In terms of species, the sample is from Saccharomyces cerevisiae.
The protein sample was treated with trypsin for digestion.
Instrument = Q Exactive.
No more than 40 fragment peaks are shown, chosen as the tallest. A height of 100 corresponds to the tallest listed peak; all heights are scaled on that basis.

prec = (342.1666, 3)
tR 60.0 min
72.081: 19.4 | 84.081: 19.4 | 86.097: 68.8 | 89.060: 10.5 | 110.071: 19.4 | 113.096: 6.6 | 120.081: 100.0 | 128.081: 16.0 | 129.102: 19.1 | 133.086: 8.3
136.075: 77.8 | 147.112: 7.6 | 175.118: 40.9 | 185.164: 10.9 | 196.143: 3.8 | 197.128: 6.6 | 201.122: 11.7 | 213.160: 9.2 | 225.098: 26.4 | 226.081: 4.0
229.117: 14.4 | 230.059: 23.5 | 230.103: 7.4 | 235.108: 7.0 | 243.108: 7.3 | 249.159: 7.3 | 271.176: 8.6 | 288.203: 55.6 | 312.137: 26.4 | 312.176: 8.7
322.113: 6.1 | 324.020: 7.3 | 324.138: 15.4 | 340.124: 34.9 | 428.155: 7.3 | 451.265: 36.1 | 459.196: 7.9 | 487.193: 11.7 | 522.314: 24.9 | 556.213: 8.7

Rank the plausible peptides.
SHDFSYLR
How sure: almost certain, 99%
Lower-ranked matches: -

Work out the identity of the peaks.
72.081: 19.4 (n/a) | 84.081: 19.4 (n/a) | 86.097: 68.8 (imm(L/I)) | 89.060: 10.5 (n/a) | 110.071: 19.4 (imm(H)) | 113.096: 6.6 (n/a) | 120.081: 100.0 (imm(F)) | 128.081: 16.0 (n/a) | 129.102: 19.1 (n/a) | 133.086: 8.3 (n/a)
136.075: 77.8 (imm(Y)) | 147.112: 7.6 (n/a) | 175.118: 40.9 (y1) | 185.164: 10.9 (n/a) | 196.143: 3.8 (n/a) | 197.128: 6.6 (n/a) | 201.122: 11.7 (n/a) | 213.160: 9.2 (n/a) | 225.098: 26.4 (b2) | 226.081: 4.0 (n/a)
229.117: 14.4 (n/a) | 230.059: 23.5 (n/a) | 230.103: 7.4 (n/a) | 235.108: 7.0 (int(FS)) | 243.108: 7.3 (n/a) | 249.159: 7.3 (n/a) | 271.176: 8.6 (y2-NH3) | 288.203: 55.6 (y2) | 312.137: 26.4 (n/a) | 312.176: 8.7 (n/a)
322.113: 6.1 (b3-H2O) | 324.020: 7.3 (n/a) | 324.138: 15.4 (n/a) | 340.124: 34.9 (b3) | 428.155: 7.3 (n/a) | 451.265: 36.1 (y3) | 459.196: 7.9 (a4) | 487.193: 11.7 (b4) | 522.314: 24.9 (n/a) | 556.213: 8.7 (b5-H2O)

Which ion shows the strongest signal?
m/z 120.081 represents imm(F), namely the immonium ion of phenylalanine.

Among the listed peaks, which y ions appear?
y1, y2 and y3.

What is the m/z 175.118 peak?
Peak at m/z 175.118, assigned y1: the last residue (R), charge 1+.

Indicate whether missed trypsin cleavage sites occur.
None present.